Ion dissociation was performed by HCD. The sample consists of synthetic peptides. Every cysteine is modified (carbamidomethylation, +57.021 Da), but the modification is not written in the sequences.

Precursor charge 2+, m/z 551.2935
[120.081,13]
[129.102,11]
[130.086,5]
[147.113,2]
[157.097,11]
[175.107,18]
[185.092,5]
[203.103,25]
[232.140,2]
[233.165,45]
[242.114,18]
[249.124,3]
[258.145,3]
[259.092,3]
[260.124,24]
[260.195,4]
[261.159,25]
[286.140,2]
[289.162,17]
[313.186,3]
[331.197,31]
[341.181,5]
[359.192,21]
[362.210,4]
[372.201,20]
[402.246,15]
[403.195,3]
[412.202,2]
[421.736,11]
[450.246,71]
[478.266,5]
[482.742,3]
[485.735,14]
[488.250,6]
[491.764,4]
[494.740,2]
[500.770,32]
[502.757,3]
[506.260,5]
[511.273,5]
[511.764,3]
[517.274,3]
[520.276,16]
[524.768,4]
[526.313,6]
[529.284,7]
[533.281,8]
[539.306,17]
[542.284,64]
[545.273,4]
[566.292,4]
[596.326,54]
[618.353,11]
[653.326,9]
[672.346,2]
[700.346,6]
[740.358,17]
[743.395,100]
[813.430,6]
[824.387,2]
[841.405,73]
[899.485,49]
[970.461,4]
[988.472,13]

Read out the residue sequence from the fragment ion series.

Precursor at m/z 551.2935 and 2+, hence neutral mass 1100.572 Da.

y ions in order from the C-terminus, measured from water plus a proton (19.018):
y2 232.140: +213.122 = a gap (could be G + R, or N + V, in either order)
y3 289.162: +57.022 = G
y4 402.246: +113.084 = L/I
y5 539.306: +137.060 = H
y6 596.326: +57.020 = G
y7 743.395: +147.069 = F
y(n) 899.485: +156.090 = a gap (could be R, or G + V, in either order)
Remaining mass between the last y ion and MH+: 202.09 = a gap (could be A + M, or T + T, in either order)

Stepping through the b ions from the N-terminus, beginning from a proton (1.007):
b2 203.103: +202.096 = a gap (could be A + M, or T + T, in either order)
b3 260.124: +57.021 = G
b4 359.192: +99.068 = V
b5 506.260: +147.068 = F
b7 700.346: +194.086 = a gap (could be G + H, or P + P, in either order)
b8 813.430: +113.084 = L/I
From: last b ion; to: whole peptide (MH+ - H2O); difference: 270.14 = a gap (could be N + R, in either order)

Together the steps give <202.096>GVFGHLG<213.122>, with each open stretch written as its mass. I and L are not distinguished.

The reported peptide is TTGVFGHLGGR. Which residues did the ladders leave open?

TT weighs 202.095, for the gap of 202.096.
GR weighs 213.123, for the gap of 213.122.
Total: 1100.573 Da calculated, 1100.572 Da from the precursor.

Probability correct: 99%
Ions assigned: 120.08 [Imm-F], 129.10 [int(GV-CO)], 157.10 [int(GV)], 175.11 [a_2+], 185.09 [b_2-H2O+], 203.10 [b_2+], 232.14 [y_2+], 242.11 [b_3-H2O+], 258.15 [int(TGV)], 260.12 [b_3+], 289.16 [y_3+], 331.20 [a_4+], 341.18 [b_4-H2O+], 359.19 [b_4+], 372.20 [y_7++], 402.25 [y_4+], 421.74 [y_8++], 450.25 [y_9++], 478.27 [a_5+], 488.25 [b_5-H2O+], 491.76 [y_10-H2O++], 500.77 [y_10++], 506.26 [b_5+], 539.31 [y_5+], 542.28 [precursor-H2O++], 545.27 [b_6-H2O+], 596.33 [y_6+], 672.35 [a_7+], 700.35 [b_7+], 743.40 [y_7+], 813.43 [b_8+], 899.49 [y_9+]
Apparently also in the isolation window: IFTSSSNFAK (2+, m/z 551.28): 147.11 [y_1+], 261.16 [b_2+], 362.21 [b_3+], 566.29 [y_5+], 653.33 [y_6+], 740.36 [y_7+], 841.41 [y_8+], 988.47 [y_9+]